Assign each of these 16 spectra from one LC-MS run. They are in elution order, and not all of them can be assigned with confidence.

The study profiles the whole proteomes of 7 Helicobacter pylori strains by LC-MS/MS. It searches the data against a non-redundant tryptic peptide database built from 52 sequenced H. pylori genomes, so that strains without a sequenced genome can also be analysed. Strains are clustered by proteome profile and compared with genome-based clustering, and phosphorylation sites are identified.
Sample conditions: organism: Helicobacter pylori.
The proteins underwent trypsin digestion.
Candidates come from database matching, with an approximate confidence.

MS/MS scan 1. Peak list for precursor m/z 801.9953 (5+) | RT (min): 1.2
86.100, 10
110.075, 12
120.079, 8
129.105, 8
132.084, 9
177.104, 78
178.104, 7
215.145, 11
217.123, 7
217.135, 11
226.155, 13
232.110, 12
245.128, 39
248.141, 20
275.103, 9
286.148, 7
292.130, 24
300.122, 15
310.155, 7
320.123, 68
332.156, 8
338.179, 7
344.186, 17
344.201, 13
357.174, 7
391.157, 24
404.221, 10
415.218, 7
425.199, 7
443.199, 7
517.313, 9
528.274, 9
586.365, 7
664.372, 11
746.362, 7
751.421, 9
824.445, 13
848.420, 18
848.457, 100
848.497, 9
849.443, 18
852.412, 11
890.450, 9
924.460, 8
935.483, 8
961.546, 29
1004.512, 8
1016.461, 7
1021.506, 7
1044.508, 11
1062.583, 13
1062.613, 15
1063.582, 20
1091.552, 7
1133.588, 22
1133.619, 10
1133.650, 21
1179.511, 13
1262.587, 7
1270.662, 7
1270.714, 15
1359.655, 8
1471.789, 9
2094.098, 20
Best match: [Carbamidomethyl]-FDAPFVLQSFC[Carbamidomethyl]HTAAYPKPSDVSLHATLPSFITQR 0.35; else other 0.65
Peak labels:
120.079,imm F
177.104,a1
226.155,int PK
245.128,int PF
286.148,y2-NH3
292.130,a2
320.123,b2
332.156,int AYP
338.179,int SLH
391.157,b3
404.221,y3
415.218,int DVSL
517.313,y4
664.372,y5
751.421,y6
848.457,y7
961.546,y8
1044.508,b9-H2O
1062.583,y9
1091.552,y29(3+)
1133.619,y10
1270.714,y11
1359.655,b24-H2O(2+)
2094.098,y19

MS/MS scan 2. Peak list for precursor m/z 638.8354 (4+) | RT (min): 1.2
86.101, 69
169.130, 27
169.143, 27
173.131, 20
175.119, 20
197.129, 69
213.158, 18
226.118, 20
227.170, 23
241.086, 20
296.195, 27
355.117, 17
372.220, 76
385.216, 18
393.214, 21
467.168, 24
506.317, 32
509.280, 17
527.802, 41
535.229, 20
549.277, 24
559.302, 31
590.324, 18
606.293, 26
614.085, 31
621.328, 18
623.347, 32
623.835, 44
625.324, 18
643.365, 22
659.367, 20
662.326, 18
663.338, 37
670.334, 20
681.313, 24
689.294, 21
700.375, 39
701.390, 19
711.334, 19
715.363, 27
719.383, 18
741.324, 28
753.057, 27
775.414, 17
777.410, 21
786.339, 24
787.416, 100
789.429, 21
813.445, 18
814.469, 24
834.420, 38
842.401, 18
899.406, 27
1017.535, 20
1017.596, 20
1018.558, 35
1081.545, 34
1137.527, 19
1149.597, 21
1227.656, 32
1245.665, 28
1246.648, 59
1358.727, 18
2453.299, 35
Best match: VPVIYEENHLLPM[Carbamidomethyl]GFIHLAFR 0.20; else VPVIYEENHLLPMGFIH[Carbamidomethyl]LAFR 0.10; else other 0.70
Positional isomers that this scan does not fully resolve.
Peak labels, assuming the first:
175.119,y1
197.129,b2
296.195,b3
506.317,y4
643.365,y5
701.390,b6
715.363,y17(3+)
753.057,y18(3+)
1081.545,b9
1245.665,y10
1358.727,y11
2453.299,y20

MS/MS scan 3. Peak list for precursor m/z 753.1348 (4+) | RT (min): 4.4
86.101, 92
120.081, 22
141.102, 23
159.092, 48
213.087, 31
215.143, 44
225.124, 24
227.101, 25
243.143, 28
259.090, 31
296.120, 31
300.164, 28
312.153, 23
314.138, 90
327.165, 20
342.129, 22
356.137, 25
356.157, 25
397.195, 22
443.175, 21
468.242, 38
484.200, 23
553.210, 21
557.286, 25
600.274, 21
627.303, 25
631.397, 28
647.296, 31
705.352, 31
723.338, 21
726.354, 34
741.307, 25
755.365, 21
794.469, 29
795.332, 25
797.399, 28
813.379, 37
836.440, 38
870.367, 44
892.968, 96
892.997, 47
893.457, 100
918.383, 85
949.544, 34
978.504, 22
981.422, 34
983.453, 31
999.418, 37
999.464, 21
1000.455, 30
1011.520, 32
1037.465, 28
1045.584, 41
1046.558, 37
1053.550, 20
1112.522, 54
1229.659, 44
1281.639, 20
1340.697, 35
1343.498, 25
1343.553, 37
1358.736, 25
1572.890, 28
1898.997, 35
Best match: ELSPEEQWLLPDTIEAINHYK[Carbamidomethyl]VSIK 0.20; else ELSPEEQWLLPDTIEAINHYKVSIK[Carbamidomethyl] 0.10; else ELSPEEQWLLPDTIEAINH[Carbamidomethyl]YKVSIK 0.05; else other 0.65
Positional isomers that this scan does not fully resolve.
Peak labels, assuming the first:
159.092,imm W
215.143,a2
225.124,b2-H2O
312.153,b3-H2O
443.175,int SPEE
484.200,int PEEQ
794.469,y6
892.968,y15(2+)
981.422,b8-H2O
1045.584,y8
1112.522,b9
1340.697,y22(2+)
1358.736,y11
1572.890,y13

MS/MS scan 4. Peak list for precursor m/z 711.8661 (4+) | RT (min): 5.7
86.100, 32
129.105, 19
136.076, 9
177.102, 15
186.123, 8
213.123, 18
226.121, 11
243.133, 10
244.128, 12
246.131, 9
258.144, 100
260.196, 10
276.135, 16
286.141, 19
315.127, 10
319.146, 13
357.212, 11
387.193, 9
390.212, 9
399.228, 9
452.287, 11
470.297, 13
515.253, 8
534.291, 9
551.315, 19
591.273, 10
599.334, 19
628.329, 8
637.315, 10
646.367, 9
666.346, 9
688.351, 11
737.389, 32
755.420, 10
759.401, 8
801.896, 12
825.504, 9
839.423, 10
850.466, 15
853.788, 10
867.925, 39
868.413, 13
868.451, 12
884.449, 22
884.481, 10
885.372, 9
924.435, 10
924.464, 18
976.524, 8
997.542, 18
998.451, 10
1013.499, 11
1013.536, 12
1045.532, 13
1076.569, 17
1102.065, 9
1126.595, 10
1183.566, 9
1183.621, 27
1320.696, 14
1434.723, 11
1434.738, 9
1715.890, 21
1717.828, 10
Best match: [Carbamidomethyl]-DILDKIELIGNENHGLYLADQYIK 0.65; else D[Carbamidomethyl]ILDKIELIGNENHGLYLADQYIK 0.05; else other 0.30
Positional isomers that this scan does not fully resolve.
Peak labels, assuming the first:
136.076,imm Y
243.133,int IE
244.128,int DK
258.144,a2
260.196,y2
286.141,b2
315.127,int ADQ
357.212,int LDK
399.228,b3
470.297,int ILDK
534.291,y4-NH3
551.315,y4
666.346,y5
737.389,y6
755.420,b6
839.423,y14(2+)
850.466,y7
853.788,y22(3+)
867.925,y15(2+)
884.481,b7
924.464,y16(2+)
997.542,b8
1013.536,y8
1045.532,y18(2+)
1102.065,y19(2+)
1126.595,y9
1183.621,y10
1320.696,y11
1434.738,y12
1717.828,y15-NH3

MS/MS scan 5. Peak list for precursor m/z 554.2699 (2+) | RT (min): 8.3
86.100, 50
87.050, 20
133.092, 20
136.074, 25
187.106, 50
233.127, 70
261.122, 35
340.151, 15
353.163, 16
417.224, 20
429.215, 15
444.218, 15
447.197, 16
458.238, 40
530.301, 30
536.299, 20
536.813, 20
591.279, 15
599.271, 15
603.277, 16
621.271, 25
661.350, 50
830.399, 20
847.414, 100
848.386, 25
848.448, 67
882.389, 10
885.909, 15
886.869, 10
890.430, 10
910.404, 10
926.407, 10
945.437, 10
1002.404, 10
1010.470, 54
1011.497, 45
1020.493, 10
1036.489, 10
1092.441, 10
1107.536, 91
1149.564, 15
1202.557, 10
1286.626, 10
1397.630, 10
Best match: PYWMLQNR 0.99
Mods: none | Intensity explained: 44%
Peak labels:
136.074,imm Y
233.127,a2
261.122,b2
417.224,y3
447.197,b3
530.301,y4
661.350,y5
830.399,y6-NH3
847.414,y6
1010.470,y7
1107.536,precursor

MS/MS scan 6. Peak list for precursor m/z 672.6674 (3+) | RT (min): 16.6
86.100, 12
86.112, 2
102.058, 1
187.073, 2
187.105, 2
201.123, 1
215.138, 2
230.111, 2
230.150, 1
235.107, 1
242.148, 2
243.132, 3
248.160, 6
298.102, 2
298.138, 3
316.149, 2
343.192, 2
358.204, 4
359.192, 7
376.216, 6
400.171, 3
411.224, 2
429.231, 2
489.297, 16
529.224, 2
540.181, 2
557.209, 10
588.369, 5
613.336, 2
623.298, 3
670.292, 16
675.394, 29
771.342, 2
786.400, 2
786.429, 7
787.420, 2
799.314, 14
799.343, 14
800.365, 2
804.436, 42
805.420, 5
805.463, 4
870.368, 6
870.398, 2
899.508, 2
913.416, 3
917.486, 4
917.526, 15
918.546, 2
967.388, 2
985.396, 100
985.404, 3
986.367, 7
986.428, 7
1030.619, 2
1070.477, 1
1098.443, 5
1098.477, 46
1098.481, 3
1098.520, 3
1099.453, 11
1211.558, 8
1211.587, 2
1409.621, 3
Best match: AALFDAQDTM[Oxidation]IAYLAKEK as its M+1 isotope 0.50; else other 0.50
Peak labels:
376.216,y6(2+)
588.369,y5
918.546,y8-NH3
1409.621,b13-H2O

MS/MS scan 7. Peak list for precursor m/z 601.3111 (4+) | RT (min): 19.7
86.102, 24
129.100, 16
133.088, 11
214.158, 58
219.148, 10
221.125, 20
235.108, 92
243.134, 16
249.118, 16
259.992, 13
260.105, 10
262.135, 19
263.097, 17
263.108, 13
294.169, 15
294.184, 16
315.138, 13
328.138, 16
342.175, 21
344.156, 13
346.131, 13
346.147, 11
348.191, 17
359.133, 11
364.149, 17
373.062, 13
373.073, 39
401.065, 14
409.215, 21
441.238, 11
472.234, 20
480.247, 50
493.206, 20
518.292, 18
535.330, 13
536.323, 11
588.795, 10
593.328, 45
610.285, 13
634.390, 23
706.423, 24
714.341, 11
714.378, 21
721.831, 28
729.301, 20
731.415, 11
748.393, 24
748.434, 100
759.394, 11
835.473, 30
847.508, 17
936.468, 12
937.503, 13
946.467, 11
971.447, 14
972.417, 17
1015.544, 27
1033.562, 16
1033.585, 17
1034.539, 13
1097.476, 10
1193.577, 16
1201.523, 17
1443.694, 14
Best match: [Carbamidomethyl]-ALNDEELEKVEDLVNVQIFK 0.30; else other 0.70
Peak labels:
214.158,a2
294.184,y2
342.175,int NVQ
518.292,y4-NH3
535.330,y4
634.390,y5
721.831,b12(2+)
729.301,b6
731.415,y6-NH3
748.434,y6
847.508,y7
971.447,b8

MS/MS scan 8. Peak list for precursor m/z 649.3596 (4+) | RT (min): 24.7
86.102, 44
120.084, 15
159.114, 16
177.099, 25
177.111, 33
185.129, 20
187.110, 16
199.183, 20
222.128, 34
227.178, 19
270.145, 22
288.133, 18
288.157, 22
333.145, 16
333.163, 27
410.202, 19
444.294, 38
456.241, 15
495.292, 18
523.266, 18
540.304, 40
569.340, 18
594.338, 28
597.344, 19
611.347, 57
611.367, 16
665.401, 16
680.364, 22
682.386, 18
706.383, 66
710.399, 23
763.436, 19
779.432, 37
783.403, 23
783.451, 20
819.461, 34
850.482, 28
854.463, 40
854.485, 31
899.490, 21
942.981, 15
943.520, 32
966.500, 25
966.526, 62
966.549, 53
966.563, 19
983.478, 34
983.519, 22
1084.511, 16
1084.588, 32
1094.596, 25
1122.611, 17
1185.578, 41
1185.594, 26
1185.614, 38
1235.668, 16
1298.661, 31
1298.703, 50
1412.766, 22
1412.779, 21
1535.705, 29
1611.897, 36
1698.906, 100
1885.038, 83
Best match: IALQNAVSVSSLLLTTEATVH[Carbamidomethyl]EIK 0.40; else IALQNAVSVSSLLLTTEATVHEIK[Carbamidomethyl] 0.25; else IALQNAVSVSSLLLTTEATVHE[Carbamidomethyl]IK 0.10; else other 0.25
Positional isomers that this scan does not fully resolve.
Peak labels, assuming the first:
185.129,b2
270.145,int SSL-H2O
288.157,int SSL
540.304,b5
611.347,b6
682.386,y5
706.383,y12(2+)
779.432,b8-H2O
783.451,y6
854.463,y7
899.490,y16(2+)
966.500,y8-NH3
966.526,b10-NH3
983.519,y8
1094.596,b21-H2O(2+)
1185.614,y10
1298.703,y11
1611.897,y14
1698.906,y15
1885.038,y17

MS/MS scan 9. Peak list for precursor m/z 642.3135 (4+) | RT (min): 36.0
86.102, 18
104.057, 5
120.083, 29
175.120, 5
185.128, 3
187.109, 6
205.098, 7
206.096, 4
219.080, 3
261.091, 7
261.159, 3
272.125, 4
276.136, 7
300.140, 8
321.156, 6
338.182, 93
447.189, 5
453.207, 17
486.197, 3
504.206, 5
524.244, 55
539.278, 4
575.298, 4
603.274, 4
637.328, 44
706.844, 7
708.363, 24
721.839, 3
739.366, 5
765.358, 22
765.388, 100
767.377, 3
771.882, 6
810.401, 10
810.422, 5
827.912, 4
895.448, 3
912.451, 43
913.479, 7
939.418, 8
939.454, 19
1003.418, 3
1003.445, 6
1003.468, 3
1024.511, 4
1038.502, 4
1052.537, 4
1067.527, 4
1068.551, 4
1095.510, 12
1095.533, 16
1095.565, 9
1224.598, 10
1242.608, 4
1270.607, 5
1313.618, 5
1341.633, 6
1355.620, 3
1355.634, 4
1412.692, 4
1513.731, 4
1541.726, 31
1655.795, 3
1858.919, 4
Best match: VSMEGVEDRPGIAAEIFGALADYR 0.75; else other 0.25
Peak labels:
120.083,imm F
175.120,y1
185.128,int IA
187.109,b2
205.098,int FG
219.080,int SM
261.091,int ME
261.159,int IF
272.125,int AAE
300.140,b3-H2O
321.156,y2-NH3
338.182,y2
447.189,b4
453.207,y3
486.197,b5-H2O
504.206,b5
524.244,y4
539.278,int PGIAAE
603.274,b6
637.328,y5
706.844,b14(2+)
708.363,y6
765.388,y7
827.912,b16(2+)
912.451,y8
1003.445,b9
1242.608,a12
1270.607,b12
1341.633,b13
1412.692,b14
1513.731,a15
1541.726,b15
1858.919,b18

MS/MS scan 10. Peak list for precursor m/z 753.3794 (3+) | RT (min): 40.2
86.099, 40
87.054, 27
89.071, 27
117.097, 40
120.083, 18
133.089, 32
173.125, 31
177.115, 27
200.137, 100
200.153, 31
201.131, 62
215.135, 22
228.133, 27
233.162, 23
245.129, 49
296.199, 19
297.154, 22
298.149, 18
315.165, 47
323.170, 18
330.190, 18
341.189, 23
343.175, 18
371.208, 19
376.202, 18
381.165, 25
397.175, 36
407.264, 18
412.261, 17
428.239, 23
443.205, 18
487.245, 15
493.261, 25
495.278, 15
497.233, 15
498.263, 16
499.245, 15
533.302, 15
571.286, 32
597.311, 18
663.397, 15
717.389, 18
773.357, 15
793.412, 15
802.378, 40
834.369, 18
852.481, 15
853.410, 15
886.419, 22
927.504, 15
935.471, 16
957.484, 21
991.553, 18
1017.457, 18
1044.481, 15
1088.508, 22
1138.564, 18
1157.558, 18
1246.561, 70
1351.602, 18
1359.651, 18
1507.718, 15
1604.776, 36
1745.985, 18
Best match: NISLNIPFISAAMDTVTEH[Carbamidomethyl]K 0.70; else other 0.30
Peak labels:
86.099,imm L/I
87.054,a1
120.083,imm F
200.137,a2
228.133,b2
297.154,b3-H2O
315.165,b3
341.189,y2
571.286,y4
802.378,y14(2+)
886.419,y7
1017.457,y8
1088.508,y9
1246.561,y11
1359.651,y12

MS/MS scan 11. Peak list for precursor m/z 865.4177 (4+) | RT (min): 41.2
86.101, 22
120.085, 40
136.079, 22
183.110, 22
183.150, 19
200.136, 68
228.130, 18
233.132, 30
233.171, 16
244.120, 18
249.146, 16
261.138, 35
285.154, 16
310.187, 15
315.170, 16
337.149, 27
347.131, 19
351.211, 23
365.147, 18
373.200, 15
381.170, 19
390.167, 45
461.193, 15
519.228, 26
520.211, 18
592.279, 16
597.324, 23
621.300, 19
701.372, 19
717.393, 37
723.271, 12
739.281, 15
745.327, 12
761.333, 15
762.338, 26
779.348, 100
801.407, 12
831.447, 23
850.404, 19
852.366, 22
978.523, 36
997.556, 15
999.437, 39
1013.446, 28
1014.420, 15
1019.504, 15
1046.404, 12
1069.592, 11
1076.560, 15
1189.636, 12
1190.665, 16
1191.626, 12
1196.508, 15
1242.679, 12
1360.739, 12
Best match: [Carbamidomethyl]-GISGGYLPLSALLTHNEIYNQFYAPYEENK 0.35; else other 0.65
Peak labels:
200.136,a2
228.130,b2
315.170,b3
365.147,int SGGY
381.170,y6-H2O(2+)
390.167,int PYE
592.279,b6
761.333,y6-H2O
762.338,y6-NH3
779.348,y6
850.404,y7
1013.446,y8

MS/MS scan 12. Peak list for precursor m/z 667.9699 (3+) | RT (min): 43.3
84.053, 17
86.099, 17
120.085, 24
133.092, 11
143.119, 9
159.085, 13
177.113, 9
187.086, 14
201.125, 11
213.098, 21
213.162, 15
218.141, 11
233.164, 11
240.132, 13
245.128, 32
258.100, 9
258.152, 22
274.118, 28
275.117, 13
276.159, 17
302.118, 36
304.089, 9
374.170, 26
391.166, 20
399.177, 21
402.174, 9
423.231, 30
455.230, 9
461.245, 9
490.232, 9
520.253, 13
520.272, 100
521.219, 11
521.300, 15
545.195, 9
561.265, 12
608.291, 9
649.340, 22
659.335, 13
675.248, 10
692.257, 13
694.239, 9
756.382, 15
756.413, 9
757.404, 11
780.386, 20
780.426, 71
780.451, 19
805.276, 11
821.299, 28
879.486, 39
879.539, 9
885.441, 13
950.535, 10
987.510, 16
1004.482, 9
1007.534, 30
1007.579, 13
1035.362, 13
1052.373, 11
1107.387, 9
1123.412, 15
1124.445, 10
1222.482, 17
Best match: no peptide assigned

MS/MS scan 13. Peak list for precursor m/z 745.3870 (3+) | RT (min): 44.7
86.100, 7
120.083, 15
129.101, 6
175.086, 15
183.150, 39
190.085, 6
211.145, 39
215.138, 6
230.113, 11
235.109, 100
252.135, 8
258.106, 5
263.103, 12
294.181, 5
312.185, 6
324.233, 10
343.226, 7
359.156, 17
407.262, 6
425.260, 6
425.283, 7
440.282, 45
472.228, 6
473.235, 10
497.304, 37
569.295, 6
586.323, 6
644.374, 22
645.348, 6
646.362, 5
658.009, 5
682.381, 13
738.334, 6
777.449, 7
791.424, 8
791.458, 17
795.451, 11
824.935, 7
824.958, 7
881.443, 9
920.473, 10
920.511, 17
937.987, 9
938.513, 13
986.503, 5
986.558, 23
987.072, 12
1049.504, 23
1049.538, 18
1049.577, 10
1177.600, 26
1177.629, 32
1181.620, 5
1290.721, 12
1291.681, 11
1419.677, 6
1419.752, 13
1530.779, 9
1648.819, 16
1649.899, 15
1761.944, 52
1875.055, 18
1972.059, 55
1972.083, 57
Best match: AAILSEETEIQEKDLFLER 0.35; else other 0.65
Peak labels:
120.083,imm F
881.443,y14-NH3(2+)
920.511,y7
1049.577,y8
1177.629,y9
1290.721,y10
1419.752,y11

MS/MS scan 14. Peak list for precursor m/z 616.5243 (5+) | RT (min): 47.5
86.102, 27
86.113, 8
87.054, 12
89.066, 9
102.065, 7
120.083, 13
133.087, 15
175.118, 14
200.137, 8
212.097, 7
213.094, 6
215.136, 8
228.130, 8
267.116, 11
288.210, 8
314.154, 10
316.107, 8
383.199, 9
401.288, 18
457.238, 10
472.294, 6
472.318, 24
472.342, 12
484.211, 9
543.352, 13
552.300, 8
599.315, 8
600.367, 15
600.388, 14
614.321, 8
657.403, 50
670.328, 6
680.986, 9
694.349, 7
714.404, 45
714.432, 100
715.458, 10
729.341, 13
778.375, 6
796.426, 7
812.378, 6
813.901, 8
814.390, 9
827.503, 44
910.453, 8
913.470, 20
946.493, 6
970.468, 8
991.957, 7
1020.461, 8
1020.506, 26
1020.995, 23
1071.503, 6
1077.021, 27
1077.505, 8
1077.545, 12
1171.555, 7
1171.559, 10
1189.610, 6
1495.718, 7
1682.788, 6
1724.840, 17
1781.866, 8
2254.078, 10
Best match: ELTEDQ[Ammonia-loss]IKAM[Oxidation]HLEKSALDSLINQALLR 0.30; else other 0.70
Peak labels:
87.054,imm N
175.118,y1
215.136,a2
401.288,y3
472.318,y4
600.388,y5
714.432,y6
812.378,b7
827.503,y7

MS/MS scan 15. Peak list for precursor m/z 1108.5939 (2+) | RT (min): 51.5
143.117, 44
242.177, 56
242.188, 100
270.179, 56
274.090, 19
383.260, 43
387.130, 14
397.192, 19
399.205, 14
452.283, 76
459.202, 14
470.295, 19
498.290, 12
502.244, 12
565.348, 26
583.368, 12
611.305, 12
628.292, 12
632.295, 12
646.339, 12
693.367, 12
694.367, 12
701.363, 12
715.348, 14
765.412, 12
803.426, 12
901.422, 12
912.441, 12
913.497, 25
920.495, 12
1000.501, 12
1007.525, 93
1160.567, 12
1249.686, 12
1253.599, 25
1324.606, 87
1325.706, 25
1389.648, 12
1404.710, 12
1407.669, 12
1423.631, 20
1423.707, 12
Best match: [Carbamidomethyl]-LVLSLPLVAMDSVGAGAGSFVR 0.40; else other 0.60
Peak labels:
143.117,a1
242.188,a2
270.179,b2
383.260,b3
452.283,b4-H2O
470.295,b4
693.367,y7
803.426,y9-H2O
920.495,y10
1007.525,y11
1253.599,y13
1324.606,y14
1423.707,y15

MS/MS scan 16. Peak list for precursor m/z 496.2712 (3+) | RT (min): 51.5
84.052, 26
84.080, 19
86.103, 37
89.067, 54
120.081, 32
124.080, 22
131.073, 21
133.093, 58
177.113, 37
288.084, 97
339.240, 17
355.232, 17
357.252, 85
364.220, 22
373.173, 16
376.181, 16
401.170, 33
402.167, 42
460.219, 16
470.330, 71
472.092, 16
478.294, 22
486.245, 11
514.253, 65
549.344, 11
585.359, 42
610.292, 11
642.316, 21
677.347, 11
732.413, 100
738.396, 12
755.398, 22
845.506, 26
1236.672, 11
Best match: [Carbamidomethyl]-DDIIQIFDLPLK 0.70; else other 0.30
Peak labels:
84.080,imm K-NH3
120.081,imm F
288.084,b2
339.240,y3-H2O
357.252,y3
373.173,a3
401.170,b3
470.330,y4
478.294,y8-H2O(2+)
514.253,b4
585.359,y5
642.316,b5
755.398,b6
845.506,y7